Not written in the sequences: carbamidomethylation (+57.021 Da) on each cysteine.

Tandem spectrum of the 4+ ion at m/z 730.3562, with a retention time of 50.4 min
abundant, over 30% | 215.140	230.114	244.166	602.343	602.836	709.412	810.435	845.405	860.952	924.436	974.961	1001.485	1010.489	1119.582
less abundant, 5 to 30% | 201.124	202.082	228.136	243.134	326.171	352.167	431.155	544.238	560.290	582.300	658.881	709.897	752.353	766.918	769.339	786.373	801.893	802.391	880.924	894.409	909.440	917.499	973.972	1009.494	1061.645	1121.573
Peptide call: NSDNIIEIATSASVSCHPIFGADRESK (firm, 99%)
Mods: only the fixed ones; Formula: C122H196N36O45S; Monoisotopic mass: 2917.3876 Da; Precursor error: +2.8 ppm; Intensity explained: 48%; Cleavages seen: 13 of 26; Neutral mass: 2917.396 Da; Order not fixed by the main ion series: N1-S2, D3-N4, I6-E7, S15-H17, P18-I19, F20-K27
Annotation:
mz,ion
1119.582,y10
1010.489,y19++
974.961,y18++
845.405,y15++
924.436,y17++
215.140,int IE-CO
1001.485,y19-H2O++
880.924,y16++
909.440,y8
752.353,y13++
544.238,b5
431.155,b4
769.339,b7-NH3
802.391,y14++ isotope
786.373,b7
228.136,int NI
202.082,b2
560.290,y10++
801.893,y14++
243.134,int IE

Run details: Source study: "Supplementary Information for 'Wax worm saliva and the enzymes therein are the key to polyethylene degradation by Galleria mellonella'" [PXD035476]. The sample originates from Galleria mellonella. Experimental condition: material: saliva; time: larva; medium: beeswax. enzyme=trypsin. The measurements were made on Q Exactive HF.